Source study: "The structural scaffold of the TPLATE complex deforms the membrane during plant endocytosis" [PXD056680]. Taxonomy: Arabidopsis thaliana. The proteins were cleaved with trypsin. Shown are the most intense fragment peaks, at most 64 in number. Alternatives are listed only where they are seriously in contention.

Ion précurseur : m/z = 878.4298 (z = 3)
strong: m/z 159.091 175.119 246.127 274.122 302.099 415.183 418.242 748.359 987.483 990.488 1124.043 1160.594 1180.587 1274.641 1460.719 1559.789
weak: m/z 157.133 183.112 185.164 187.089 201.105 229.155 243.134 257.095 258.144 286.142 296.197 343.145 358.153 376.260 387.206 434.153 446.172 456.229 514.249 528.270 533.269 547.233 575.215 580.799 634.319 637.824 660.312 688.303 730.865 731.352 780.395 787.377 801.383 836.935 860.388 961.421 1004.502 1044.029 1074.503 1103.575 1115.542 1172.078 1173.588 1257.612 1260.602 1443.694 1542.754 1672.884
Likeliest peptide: IC[+57.0215]LC[+57.0215]LDE[+57.0215]IVWNGLLENTDKDR
Certainty: 50%
Could also be: IC[+57.0215]LC[+57.0215]LD[+57.0215]EIVWNGLLENTDKDR (25%)
Localization is not certain.
Fragment assignments, assuming the first: y1 at 175.119 | y3 at 418.242 | y4 at 533.269 | y5 at 634.319 | y6 at 748.359 | y8 at 990.488 | y9 at 1103.575 | y10 at 1160.594 | y10^2+ at 580.799 | y11 at 1274.641 | y11^2+ at 637.824 | y12 at 1460.719 | y12^2+ at 730.865 | y13 at 1559.789 | y13^2+ at 780.395 | y14 at 1672.884 | y14^2+ at 836.935 | y16^2+ at 987.483 | y17^2+ at 1044.029 | y18^2+ at 1124.043 | y19^2+ at 1180.587 | y20^2+ at 1260.602 | b2 at 274.122 | b3 at 387.206 | b4 at 547.233 | b5 at 660.312 | b7 at 961.421 | b8 at 1074.503 | b9 at 1173.588 | y7-17 at 860.388 | y11-17 at 1257.612 | y12-17 at 1443.694 | y13-17 at 1542.754 | y18-17^2+ at 1115.542 | y19-17^2+ at 1172.078 | a2 at 246.127 | int LE at 243.134 | int DE[+57.0215] at 302.099 | int WNG at 358.153 | int LDE[+57.0215] at 415.183 | int C[+57.0215]LC[+57.0215] at 434.153 | int DE[+57.0215]IV at 514.249 | int LDE[+57.0215]I at 528.270 | int C[+57.0215]LDE[+57.0215] at 575.215 | W immonium at 159.091